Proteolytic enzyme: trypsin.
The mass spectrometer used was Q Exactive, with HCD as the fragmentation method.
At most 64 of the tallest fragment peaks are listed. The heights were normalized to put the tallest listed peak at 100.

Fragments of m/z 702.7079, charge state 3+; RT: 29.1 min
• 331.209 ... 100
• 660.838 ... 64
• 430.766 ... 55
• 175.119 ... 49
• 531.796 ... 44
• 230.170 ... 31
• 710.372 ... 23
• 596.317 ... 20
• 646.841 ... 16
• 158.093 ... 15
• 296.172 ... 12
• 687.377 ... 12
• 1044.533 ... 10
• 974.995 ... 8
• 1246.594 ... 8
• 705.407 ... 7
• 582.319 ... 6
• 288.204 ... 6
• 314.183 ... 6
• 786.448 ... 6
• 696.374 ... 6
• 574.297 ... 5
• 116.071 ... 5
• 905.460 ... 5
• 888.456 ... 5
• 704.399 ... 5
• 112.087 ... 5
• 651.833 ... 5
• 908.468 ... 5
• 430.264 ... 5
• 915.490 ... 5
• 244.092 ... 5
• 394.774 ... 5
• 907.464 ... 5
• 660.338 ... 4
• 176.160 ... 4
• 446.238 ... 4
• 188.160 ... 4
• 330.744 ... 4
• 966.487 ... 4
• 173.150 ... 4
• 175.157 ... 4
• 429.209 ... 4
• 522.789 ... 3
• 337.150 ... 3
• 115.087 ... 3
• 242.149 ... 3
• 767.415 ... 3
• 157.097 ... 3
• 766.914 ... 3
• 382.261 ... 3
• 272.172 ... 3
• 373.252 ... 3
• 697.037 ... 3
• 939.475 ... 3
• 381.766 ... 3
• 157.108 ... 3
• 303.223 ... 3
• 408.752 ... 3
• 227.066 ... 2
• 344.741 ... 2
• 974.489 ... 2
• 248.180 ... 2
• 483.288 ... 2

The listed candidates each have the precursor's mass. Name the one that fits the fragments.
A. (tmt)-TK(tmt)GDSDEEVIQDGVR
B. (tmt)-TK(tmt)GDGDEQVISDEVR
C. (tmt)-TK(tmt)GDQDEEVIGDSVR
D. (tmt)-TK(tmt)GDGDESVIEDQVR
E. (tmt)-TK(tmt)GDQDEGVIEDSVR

A fits best. Series b and y, matched ions: 18 for A, 7 for B, 7 for C, 7 for D and 7 for E.

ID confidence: confident, 99%
Marked peaks:
  175.119 y1
  331.209 y3
  446.238 y4
  574.297 y5
  687.377 y6
  786.448 y7
  915.490 y8
  1044.533 y9
  1246.594 y11
  344.741 b2++
  373.252 b3++
  430.766 b4++
  531.796 b6++
  596.317 b7++
  660.838 b8++
  710.372 b9++
  766.914 b10++
  888.456 b12++
  157.108 y1-H2O
  158.093 y1-NH3
  314.183 y3-NH3
  429.209 y4-NH3
  522.789 b6-H2O++
  651.833 b8-H2O++
  303.223 a1
  697.037 prec-NH3+++
  157.097 int. GV
  242.149 int. IQ
  244.092 int. QD
  112.087 immonium R-NH3
  230.170 cleaved tag
  767.415 b10++ isotope